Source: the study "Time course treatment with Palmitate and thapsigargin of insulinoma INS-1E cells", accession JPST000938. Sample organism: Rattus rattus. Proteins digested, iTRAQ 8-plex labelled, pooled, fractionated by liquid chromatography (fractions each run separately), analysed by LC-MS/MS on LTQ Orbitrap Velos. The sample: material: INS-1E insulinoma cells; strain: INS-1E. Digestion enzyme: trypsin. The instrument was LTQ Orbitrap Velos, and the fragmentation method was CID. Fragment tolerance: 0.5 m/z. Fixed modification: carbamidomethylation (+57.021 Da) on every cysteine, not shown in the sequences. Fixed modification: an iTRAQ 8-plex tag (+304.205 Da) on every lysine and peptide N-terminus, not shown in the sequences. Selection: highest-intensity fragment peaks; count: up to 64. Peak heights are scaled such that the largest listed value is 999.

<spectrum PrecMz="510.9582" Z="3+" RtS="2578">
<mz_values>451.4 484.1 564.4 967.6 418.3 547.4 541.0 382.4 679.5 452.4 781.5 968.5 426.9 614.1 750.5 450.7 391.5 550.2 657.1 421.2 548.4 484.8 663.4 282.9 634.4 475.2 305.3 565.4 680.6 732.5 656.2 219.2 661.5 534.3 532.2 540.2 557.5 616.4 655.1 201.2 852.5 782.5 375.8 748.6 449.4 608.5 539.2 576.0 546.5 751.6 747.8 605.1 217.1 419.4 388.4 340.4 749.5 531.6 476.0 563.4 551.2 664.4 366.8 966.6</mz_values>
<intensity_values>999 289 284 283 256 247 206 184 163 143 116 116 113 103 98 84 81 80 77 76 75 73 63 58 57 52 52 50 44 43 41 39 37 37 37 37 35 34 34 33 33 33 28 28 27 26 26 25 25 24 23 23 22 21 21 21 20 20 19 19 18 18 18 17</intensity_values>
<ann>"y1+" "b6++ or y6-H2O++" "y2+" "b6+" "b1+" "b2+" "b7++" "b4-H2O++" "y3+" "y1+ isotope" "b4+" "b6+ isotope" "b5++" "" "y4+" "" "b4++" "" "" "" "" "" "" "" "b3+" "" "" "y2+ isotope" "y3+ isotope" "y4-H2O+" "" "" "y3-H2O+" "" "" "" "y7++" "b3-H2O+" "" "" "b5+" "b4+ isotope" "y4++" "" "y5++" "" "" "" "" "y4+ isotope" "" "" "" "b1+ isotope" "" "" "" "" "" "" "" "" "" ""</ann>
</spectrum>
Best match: IESM[Oxidation]ADLK
Reliability: firm, 99%
Other candidates: none close
Mods: oxidation on M4; Formula: C52[13C]14H115N15[15N]2O21S; Share of listed intensity explained: 74%; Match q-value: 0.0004; Protein match: Microsomal glutathione S-transferase 1 (Mgst1, A0A8I6ACC0); Position in protein: 69-76; Residues the ladder does not order: none